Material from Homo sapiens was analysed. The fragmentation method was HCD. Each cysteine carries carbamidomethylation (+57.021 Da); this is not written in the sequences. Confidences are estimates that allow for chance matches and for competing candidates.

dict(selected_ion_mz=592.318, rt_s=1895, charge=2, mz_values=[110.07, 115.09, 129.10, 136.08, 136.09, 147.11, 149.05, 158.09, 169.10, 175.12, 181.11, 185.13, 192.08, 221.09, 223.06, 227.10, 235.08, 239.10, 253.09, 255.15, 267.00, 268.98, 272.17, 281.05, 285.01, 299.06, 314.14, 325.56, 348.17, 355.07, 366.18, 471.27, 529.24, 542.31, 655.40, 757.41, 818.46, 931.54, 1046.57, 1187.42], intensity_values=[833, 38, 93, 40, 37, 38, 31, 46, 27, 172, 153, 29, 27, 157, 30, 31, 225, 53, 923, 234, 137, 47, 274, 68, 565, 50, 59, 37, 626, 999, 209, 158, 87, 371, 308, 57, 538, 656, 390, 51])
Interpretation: HDIYLAAQPR [99%]
Mods: none | Molecular formula: C53H82N16O15 | Calculated mass: 1182.6146 Da | Share of listed intensity explained: 69% | Bond coverage: 8 of 9 | Measured neutral mass: 1182.621 Da
Fragment ions:
  253.09 b2
  110.07 imm(H)
  931.54 y8
  348.17 b3-H2O
  818.46 y7
  1046.57 y9
  542.31 y5
  655.40 y6
  272.17 y2
  255.15 y2-NH3
  235.08 b2-H2O
  366.18 b3
  175.12 y1
  471.27 y4
  529.24 b4
  158.09 y1-NH3
  136.08 imm(Y)
  185.13 int(LA)